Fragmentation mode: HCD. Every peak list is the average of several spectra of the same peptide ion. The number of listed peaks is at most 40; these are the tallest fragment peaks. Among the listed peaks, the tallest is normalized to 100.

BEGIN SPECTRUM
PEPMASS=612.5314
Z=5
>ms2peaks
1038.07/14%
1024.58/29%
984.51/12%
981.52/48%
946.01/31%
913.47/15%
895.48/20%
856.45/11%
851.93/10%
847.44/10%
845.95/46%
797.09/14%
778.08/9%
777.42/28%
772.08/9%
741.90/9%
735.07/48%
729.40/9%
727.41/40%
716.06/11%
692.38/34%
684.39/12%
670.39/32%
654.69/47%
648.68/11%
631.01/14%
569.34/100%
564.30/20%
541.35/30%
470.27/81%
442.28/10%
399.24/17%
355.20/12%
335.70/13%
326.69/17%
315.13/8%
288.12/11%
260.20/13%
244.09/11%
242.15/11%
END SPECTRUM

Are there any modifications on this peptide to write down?
Modifications to report: none.

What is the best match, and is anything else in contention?
RIEAVTGEGAIATVHADSDRLSEVAHLLK, 0.99

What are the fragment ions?
260.20,y2+
684.39,y12++
741.90,y13++
777.42,y14++
845.95,y15++
564.30,y15+++
895.48,y16++
946.01,y17++
631.01,y17+++
981.52,y18++
654.69,y18+++
1038.07,y19++
692.38,y19+++
716.06,y20+++
735.07,y21+++
778.08,y22+++
797.09,y23+++
399.24,b3+
470.27,b4+
569.34,b5+
670.39,b6+
335.70,b6++
727.41,b7+
856.45,b8+
913.47,b9+
984.51,b10+
326.69,b6-H2O++
355.20,b7-H2O++
442.28,a4+
541.35,a5+
242.15,internal-GAI
244.09,internal-GEG
288.12,internal-TGE
315.13,internal-GEGA